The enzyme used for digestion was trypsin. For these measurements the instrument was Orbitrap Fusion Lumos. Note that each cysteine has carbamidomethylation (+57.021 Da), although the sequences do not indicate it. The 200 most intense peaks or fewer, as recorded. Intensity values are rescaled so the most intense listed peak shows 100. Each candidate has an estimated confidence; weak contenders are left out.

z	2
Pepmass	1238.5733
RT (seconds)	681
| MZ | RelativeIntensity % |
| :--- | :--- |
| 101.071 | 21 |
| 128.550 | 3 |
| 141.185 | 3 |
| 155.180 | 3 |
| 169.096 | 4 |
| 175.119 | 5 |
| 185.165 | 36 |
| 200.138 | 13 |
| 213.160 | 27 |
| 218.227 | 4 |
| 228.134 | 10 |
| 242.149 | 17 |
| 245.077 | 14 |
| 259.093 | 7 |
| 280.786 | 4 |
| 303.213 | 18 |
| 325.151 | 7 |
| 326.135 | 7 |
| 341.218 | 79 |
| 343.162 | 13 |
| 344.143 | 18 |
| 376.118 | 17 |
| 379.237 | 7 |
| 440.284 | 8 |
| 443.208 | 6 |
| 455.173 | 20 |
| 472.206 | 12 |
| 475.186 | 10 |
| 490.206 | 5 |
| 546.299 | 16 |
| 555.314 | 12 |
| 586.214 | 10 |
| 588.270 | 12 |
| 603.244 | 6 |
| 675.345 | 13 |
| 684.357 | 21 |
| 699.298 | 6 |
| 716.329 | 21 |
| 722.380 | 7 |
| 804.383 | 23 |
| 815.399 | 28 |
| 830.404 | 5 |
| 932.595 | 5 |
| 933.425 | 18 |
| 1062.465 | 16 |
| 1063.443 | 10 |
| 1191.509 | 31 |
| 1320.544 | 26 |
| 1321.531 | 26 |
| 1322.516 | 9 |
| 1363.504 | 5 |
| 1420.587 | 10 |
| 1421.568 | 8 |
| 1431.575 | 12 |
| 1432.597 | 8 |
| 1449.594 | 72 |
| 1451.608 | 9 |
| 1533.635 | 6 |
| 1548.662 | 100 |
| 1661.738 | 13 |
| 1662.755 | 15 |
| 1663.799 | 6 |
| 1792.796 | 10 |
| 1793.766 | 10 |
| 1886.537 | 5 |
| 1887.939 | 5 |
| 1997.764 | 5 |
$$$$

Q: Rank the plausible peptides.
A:
1. VIQVDEMIVEEEEEEENERK	0.99

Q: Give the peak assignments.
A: y2 +RK (303.213), y4 +NE (546.299), y5 +E (675.345), y6 +E (804.383), y7 +E (933.425), y8 +E (1062.465), y9 +E (1191.509), y10 +E (1320.544), y11 +E (1449.594), y12 +V (1548.662), y13 +I (1661.738), y14 +M (1792.796), b2 +VI (213.160), b3 +Q (341.218), b4 +V (440.284), b5 +D (555.314), b6 +E (684.357), b7 +M (815.399), y11-H2O (1431.575), a2 (185.165), internal-QV-CO (200.138), internal-QV (228.134), internal-IQ (242.149), internal-DE (245.077), internal-EE (259.093), internal-VDE-H2O (326.135), internal-QVD (343.162), internal-VDE (344.143), internal-DEM (376.118), internal-QVDE (472.206), internal-VDEM (475.186), imm Q (101.071)

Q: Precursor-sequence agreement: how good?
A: That is an error of -0.1 ppm, since the calculated m/z is 1238.5734.

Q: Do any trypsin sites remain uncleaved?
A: Number missed: 1, directly after R19.